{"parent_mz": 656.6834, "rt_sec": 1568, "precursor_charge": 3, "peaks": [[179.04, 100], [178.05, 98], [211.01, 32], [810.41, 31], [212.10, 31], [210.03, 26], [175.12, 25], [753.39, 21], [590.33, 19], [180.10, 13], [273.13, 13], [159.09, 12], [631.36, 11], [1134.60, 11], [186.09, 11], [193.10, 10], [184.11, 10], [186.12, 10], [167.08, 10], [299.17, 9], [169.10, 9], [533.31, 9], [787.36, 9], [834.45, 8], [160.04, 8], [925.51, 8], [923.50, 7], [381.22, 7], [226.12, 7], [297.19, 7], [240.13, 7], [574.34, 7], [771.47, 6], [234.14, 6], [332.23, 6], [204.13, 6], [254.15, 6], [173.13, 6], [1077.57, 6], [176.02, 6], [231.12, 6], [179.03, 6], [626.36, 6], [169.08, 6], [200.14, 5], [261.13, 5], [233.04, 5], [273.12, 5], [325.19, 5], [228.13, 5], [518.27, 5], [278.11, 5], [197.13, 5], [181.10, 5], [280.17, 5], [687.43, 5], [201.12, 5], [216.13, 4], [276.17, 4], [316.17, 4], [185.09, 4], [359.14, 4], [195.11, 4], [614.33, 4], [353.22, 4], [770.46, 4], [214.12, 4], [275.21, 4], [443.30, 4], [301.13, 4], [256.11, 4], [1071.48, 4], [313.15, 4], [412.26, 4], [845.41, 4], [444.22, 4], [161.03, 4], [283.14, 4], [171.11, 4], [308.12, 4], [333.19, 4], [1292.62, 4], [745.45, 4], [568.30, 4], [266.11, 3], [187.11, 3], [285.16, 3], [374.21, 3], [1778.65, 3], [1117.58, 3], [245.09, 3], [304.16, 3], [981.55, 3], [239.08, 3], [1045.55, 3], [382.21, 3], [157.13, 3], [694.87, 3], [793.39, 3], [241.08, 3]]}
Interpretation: FKGQILM(ox)PNIGYGSNKK(cam) (more likely than not)
Precursor neutral mass: 1967.028 Da
Fragment ions: y7+ at 810.41 | y6+ at 753.39 | y5+ at 590.33 | y10+ at 1134.60 | y1-H2O+ at 186.12 | y4+ at 533.31 | b7+ at 834.45 | y8+ at 923.50 | b5+ at 574.34 | y2+ at 332.23 | y1+ at 204.13 | b6+ at 687.43 | b2+ at 276.17 | b3-NH3+ at 316.17 | b7-CH4SO+ at 770.46 | b4-NH3+ at 444.22 | b3+ at 333.19 | y1-NH3+ at 187.11 | y10-NH3+ at 1117.58 | b9-CH4SO+ at 981.55 | b9+ at 1045.55 | y7-NH3+ at 793.39

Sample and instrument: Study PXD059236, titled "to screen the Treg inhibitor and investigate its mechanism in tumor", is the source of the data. The biological material was derived from Homo sapiens. Sample conditions: strain: HEK293T expressing RUNX1-Clu-Myc; genotype: overexpression of RUNX1-Clu-Myc; treatment: MG132 then Lanatoside C; dose: MG132 5 µM; time: MG132 1 h, then Lanatoside C 6 h. The proteins were cleaved with trypsin. Spectra were acquired by HCD fragmentation; the instrument was Orbitrap Fusion Lumos.